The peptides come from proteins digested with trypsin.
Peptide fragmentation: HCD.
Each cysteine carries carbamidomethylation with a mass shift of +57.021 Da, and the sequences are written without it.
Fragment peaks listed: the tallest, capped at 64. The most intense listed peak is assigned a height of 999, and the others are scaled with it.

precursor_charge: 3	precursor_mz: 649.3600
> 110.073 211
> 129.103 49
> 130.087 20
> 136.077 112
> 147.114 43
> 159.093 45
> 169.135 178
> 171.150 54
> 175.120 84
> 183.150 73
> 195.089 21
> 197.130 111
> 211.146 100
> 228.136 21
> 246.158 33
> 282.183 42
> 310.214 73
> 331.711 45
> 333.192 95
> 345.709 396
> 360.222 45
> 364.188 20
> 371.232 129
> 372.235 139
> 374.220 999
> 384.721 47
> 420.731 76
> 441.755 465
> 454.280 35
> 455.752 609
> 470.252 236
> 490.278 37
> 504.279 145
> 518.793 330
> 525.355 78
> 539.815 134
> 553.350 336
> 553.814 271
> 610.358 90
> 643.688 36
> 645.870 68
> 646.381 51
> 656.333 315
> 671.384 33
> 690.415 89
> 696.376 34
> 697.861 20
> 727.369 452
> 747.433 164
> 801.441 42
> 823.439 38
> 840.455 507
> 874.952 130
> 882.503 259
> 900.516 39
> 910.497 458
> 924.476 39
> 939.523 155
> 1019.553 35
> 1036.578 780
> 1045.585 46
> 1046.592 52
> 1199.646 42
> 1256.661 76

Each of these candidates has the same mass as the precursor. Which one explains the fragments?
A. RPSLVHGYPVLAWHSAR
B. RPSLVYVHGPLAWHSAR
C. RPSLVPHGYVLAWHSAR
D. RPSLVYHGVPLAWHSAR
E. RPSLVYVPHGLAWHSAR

Pick A, RPSLVHGYPVLAWHSAR. Matched b and y ions: 26 for A, 14 for B, 16 for C, 18 for D and 14 for E.

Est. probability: 0.99
Annotated peaks: {"175.120": "y1", "246.158": "y2", "333.192": "y3", "470.252": "y4", "656.333": "y5", "727.369": "y6", "364.188": "y6^2", "840.455": "y7", "420.731": "y7^2", "939.523": "y8", "1036.578": "y9", "518.793": "y9^2", "1199.646": "y10", "1256.661": "y11", "454.280": "b4", "553.350": "b5", "690.415": "b6", "345.709": "b6^2", "747.433": "b7", "374.220": "b7^2", "910.497": "b8", "455.752": "b8^2", "504.279": "b9^2", "553.814": "b10^2", "610.358": "b11^2", "645.870": "b12^2", "1019.553": "y9-NH3", "525.355": "a5", "882.503": "a8", "643.688": "precursor-NH3^3", "169.135": "int PV-CO", "195.089": "int HG", "197.130": "int PV", "310.214": "int PVL", "110.073": "Imm-H", "136.077": "Imm-Y", "159.093": "Imm-W"}